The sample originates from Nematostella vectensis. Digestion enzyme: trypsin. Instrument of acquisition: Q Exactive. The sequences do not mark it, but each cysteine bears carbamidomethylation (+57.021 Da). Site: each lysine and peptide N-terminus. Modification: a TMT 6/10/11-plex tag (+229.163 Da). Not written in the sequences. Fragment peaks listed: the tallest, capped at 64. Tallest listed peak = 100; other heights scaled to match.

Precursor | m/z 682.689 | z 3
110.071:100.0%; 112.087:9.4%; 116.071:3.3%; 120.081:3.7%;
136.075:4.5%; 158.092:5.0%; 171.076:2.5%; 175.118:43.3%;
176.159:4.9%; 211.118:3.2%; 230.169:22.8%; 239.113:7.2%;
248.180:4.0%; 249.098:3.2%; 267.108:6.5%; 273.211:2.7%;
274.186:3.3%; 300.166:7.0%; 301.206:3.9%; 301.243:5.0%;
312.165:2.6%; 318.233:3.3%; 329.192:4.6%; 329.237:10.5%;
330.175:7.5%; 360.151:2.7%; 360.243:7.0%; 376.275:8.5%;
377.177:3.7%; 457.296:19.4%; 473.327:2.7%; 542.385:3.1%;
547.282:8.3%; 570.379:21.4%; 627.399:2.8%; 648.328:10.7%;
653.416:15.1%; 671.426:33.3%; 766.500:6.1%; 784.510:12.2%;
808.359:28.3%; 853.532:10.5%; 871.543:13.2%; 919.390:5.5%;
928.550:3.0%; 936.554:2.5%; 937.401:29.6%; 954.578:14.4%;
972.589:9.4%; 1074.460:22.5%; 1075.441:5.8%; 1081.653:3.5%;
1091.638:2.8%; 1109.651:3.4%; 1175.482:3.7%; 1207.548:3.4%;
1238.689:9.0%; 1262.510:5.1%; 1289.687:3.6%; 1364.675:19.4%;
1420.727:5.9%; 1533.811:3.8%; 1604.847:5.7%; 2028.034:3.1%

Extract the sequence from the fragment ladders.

Precursor at m/z 682.689 and 3+, hence neutral mass 2045.045 Da.

The y ions, taken from the C-terminus, build up from water plus a proton (19.018):
y1 175.118: +156.100 = R
y3 377.177: +202.059 = perhaps A + M, or D + S (order unknown)
y5 547.282: +170.105 = perhaps A + V, or G + L/I (order unknown)
y6 648.328: +101.046 = T
y7 808.359: +160.031 = C(+57.02)
y8 937.401: +129.042 = E
y9 1074.460: +137.059 = H
What remains between the final y ion and the whole peptide (MH+)? 971.59 = a gap, left open

b ions: N-terminus first, starting mass one proton (1.007):
b1 329.237: +328.230 = V with the terminal +229.16
b2 457.296: +128.059 = Q
b3 570.379: +113.083 = L/I
b4 671.426: +101.047 = T
b5 784.510: +113.084 = L/I
b6 871.543: +87.033 = S
b7 972.589: +101.046 = T
b8 1109.651: +137.062 = H
b9 1238.689: +129.038 = E

Reading, N- to C-terminus: VQLTLSTHECT<170.105><202.059>R (unresolved stretches are given as masses). I and L are not distinguished.

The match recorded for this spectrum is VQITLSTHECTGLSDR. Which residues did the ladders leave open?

Gap 170.105 -> GL (170.106)
Gap 202.059 -> SD (202.059)
Peptide mass: 2045.041 Da (calculated).

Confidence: 99%
What each peak is: 175.118 -> y1, 377.177 -> y3, 547.282 -> y5, 648.328 -> y6, 808.359 -> y7, 937.401 -> y8, 1074.460 -> y9, 329.237 -> b1, 457.296 -> b2, 570.379 -> b3, 671.426 -> b4, 784.510 -> b5, 871.543 -> b6, 972.589 -> b7, 1109.651 -> b8, 1238.689 -> b9, 158.092 -> y1-NH3, 360.151 -> y3-NH3, 919.390 -> y8-H2O, 653.416 -> b4-H2O, 766.500 -> b5-H2O, 853.532 -> b6-H2O, 954.578 -> b7-H2O, 1091.638 -> b8-H2O, 301.243 -> a1, 542.385 -> a3, 1081.653 -> a8, 211.118 -> int(TH-CO), 239.113 -> int(TH), 249.098 -> int(HE-H2O), 267.108 -> int(HE), 110.071 -> imm. H, 112.087 -> imm. R-NH3, 230.169 -> tag ion